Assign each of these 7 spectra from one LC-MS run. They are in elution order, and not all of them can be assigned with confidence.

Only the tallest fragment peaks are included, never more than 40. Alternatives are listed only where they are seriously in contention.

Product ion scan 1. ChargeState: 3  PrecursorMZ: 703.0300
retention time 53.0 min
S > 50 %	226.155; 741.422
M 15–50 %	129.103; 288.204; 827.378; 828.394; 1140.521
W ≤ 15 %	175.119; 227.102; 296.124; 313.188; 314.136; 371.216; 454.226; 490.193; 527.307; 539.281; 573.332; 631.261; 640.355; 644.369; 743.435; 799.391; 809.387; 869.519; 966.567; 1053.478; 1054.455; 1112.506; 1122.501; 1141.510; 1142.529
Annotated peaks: y1 = 175.119; int. PK = 226.155; int. EP = 227.102; y2 = 288.204; int. PES-H2O = 296.124; int. SPK = 313.188; int. PES = 314.136; y7 2+ = 371.216; int. PAGVE = 454.226; y10 2+ = 527.307; int. PESPK = 539.281; y5 = 573.332; b5 = 631.261; y12 2+ = 640.355; y6 = 644.369; y7 = 741.422; a7 = 799.391; b7-H2O = 809.387; b7 = 827.378; y8 = 869.519; y9 = 966.567; b9 = 1053.478; b10-H2O = 1122.501; b10 = 1140.521
Proposed peptide: EESREPVPESPKPAGVEIR via the M+1 peak (confidence 99%)
PTMs: none; Theoretical neutral mass: 2105.0753 Da; Matched intensity: 80%; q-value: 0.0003; Neutral mass: 2106.068 Da (M+1 peak)

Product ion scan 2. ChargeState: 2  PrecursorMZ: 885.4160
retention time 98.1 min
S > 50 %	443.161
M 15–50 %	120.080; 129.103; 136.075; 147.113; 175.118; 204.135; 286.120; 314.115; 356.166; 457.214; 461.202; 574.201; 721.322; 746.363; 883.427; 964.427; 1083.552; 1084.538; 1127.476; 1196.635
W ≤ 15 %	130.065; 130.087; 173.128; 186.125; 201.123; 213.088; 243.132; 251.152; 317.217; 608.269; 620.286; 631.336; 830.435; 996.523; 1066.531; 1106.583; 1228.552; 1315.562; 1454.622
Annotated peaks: y1-H2O = 129.103; y1-NH3 = 130.087; y1 = 147.113; int. LS-CO = 173.128; y2-H2O = 186.125; int. LS = 201.123; y2 = 204.135; int. IE = 243.132; int. LH = 251.152; a3 = 286.120; b3 = 314.115; y3 = 317.217; b4 = 443.161; b5 = 574.201; y6 = 631.336; y7 = 746.363; y8 = 883.427; y9 = 996.523; y10-NH3 = 1066.531; y10 = 1083.552; y11 = 1196.635
Proposed peptide: C(pyrocam)GIEMLSLHDAENLGK (confidence 70%) / anything else (confidence 30%)
Neutral mass: 1768.817 Da

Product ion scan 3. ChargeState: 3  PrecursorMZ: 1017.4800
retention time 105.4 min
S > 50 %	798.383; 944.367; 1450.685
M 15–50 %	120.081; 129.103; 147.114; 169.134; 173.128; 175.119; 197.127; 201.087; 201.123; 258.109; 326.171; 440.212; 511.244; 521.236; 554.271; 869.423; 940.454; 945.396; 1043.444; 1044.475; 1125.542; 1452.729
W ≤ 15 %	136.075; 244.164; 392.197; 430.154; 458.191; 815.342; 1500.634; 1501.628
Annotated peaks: immonium F = 120.081; y1-H2O = 129.103; y1 = 147.114; int. PV-CO = 169.134; int. PV = 197.127; int. EA = 201.087; int. QE = 258.109; int. PVE = 326.171; int. PFF = 392.197; int. PVEN = 440.212; int. QEAE = 458.191; int. PFFE = 521.236; y4 = 554.271; y6 = 798.383; b8 = 815.342; y7 = 869.423; y8 = 940.454; b9 = 944.367; b10 = 1043.444; y10 = 1125.542; y13 = 1450.685; b14 = 1500.634; b14 isotope = 1501.628
Proposed peptide: SPVEETGDEVQEAEVPVENAAAPFFEMK via the M+1 peak (confidence 90%)
PTMs: none; Theoretical neutral mass: 3048.3910 Da; Matched intensity: 79%; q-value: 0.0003; Neutral mass: 3049.418 Da (M+1 peak)

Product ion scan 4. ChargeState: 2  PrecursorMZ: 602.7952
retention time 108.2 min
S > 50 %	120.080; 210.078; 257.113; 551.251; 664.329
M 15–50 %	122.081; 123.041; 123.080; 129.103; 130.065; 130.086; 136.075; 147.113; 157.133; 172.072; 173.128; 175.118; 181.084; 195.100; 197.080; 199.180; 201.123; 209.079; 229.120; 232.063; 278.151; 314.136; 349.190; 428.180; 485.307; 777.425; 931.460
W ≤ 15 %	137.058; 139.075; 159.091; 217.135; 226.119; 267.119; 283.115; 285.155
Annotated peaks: y1-H2O = 129.103; y1-NH3 = 130.086; y1 = 147.113; a2 = 229.120; b2 = 257.113; y5-H2O 2+ = 267.119; y2 = 278.151; int. IGN = 285.155; b3 = 314.136; y3 = 349.190; b4 = 428.180; y5 = 551.251; y6 = 664.329; y7 = 777.425; y9-NH3 = 931.460
Proposed peptide: (fo)-DIGNIISDAMK (confidence 90%)
PTMs: formylation on the N-terminus; Theoretical neutral mass: 1203.5805 Da; Matched intensity: 44%; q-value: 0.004; Neutral mass: 1203.576 Da

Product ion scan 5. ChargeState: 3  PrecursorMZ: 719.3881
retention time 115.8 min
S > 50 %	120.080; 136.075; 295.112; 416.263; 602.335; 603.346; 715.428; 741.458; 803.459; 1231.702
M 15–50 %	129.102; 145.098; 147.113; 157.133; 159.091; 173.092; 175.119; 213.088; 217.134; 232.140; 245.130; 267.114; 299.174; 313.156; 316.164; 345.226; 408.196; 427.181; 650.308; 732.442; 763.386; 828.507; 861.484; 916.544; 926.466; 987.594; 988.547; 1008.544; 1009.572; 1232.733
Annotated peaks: immonium W = 159.091; y1 = 175.119; y2 = 232.140; y3 = 345.226; y4 = 416.263; int. PDVD = 427.181; y5 = 602.335; y6 = 715.428; b7 = 741.458; y7 = 828.507; y8 = 988.547
Proposed peptide: KPTVTTIPDVDC(cam)LLWAIGR via the M+1 peak (confidence 99%)
PTMs: carbamidomethylation on C12; Theoretical neutral mass: 2154.1507 Da; Matched intensity: 32%; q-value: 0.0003; Protein's organism: Rattus norvegicus; Neutral mass: 2155.142 Da (M+1 peak)

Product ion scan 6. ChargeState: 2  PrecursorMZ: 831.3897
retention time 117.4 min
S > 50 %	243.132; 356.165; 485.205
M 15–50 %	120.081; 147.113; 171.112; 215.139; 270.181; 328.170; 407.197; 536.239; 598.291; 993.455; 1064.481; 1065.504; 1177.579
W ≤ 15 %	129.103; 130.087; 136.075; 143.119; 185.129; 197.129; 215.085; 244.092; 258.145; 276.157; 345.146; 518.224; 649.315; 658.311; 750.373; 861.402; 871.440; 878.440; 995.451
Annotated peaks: y1-H2O = 129.103; y1-NH3 = 130.087; y1 = 147.113; int. LA = 185.129; int. TL-H2O = 197.129; a2 = 215.085; int. TL = 215.139; int. LE = 243.132; int. DQ = 244.092; y2-H2O = 258.145; y2 = 276.157; a3 = 328.170; b3 = 356.165; y3 = 407.197; b4 = 485.205; y4-H2O = 518.224; y4 = 536.239; b5 = 598.291; y5 = 649.315; y6 = 750.373; y7-NH3 = 861.402; y7 = 878.440; y8 = 993.455; b9-H2O = 995.451; y9 = 1064.481; y10 = 1177.579
Proposed peptide: C(pyrocam)VLELADQTLEMEK (confidence 70%) / anything else (confidence 30%)
Neutral mass: 1660.765 Da

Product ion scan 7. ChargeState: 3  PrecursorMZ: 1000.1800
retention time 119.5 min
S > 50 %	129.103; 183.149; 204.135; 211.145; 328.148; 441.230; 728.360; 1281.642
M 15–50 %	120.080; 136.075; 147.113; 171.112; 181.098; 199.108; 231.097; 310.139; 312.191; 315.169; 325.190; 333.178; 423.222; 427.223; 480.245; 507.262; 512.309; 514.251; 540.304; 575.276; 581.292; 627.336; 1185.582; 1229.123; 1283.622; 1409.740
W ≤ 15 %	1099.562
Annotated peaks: immonium F = 120.080; y1-H2O = 129.103; immonium Y = 136.075; y1 = 147.113; int. PT-CO = 171.112; int. PT-H2O = 181.098; a2 = 183.149; int. PT = 199.108; y2 = 204.135; b2 = 211.145; int. TE = 231.097; b3 = 312.191; y3-H2O = 315.169; int. PIN = 325.190; y3 = 333.178; b4-H2O = 423.222; b4 = 441.230; y4 = 480.245; a5 = 512.309; int. PTEVS = 514.251; b5 = 540.304; y5 = 581.292; b6 = 627.336; y6 = 728.360; y21 2+ = 1229.123; y11 = 1281.642; y12 = 1409.740
Proposed peptide: LPTEVSPINYSLC(cam)LKPDLLDFTFEGK via the M+2 peak (confidence 95%)
PTMs: carbamidomethylation on C13; Theoretical neutral mass: 2995.5253 Da; Matched intensity: 78%; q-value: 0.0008; Protein's organism: Rattus norvegicus; Neutral mass: 2997.518 Da (M+2 peak)

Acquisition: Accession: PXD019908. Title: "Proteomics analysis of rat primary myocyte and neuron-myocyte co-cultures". Sample origin: Rattus norvegicus. Recorded for this sample: material: neonatal cardiomyocyte and sympathetic neuron co-culture cells; treatment: co-culture with sympathetic stellate neurons. Protein digestion was performed with trypsin. Acquisition was done on Q Exactive.